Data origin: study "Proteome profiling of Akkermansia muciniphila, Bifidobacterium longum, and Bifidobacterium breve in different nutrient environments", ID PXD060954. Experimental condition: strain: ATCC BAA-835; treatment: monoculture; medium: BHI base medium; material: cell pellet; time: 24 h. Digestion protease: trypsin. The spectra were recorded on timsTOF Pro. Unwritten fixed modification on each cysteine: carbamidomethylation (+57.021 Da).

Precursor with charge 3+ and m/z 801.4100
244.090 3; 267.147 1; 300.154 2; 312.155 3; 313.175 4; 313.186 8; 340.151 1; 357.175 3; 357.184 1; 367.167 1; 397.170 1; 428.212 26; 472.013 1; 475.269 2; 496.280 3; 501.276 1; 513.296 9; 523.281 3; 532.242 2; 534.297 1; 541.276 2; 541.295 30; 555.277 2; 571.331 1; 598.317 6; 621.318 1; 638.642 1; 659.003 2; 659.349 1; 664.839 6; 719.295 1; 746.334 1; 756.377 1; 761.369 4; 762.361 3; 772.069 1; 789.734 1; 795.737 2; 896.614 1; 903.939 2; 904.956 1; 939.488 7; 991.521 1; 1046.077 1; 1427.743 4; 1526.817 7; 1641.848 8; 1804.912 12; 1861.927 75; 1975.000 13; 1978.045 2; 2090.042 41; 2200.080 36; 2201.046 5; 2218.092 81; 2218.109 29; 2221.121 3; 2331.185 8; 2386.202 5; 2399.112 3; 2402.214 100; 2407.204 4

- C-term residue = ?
  Lysine, symbol K.

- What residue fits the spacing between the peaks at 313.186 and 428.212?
  The peaks are 115.026 apart, matching aspartate (D) with residue mass 115.027.

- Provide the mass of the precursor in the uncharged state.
  (m/z − 1.00728) × 3 = 2401.208 Da.

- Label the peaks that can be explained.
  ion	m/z
p	2402.214
y17	1861.927
y19	2090.042
y20-H2O	2200.080
b5	541.295
y20	2218.109
b4	428.212
y18	1975.000
y16	1804.912
b3	313.186
y15	1641.848
y21	2331.185
y8	939.488
y14	1526.817
y12^2	664.839
b6	598.317
y20-NH3	2201.046
y13	1427.743
b7	761.369
b5-H2O	523.281
QD internal	244.090
IQD internal	357.175
p-NH3^3	795.737
y11^2	621.318
y9^2	534.297

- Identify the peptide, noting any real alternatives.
  AIQDIGYDVVSSSKPYSVQFAK
Confidence: 0.99

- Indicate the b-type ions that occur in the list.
  b3, b4, b5, b6 and b7.

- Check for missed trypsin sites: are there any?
  Missed sites: 0.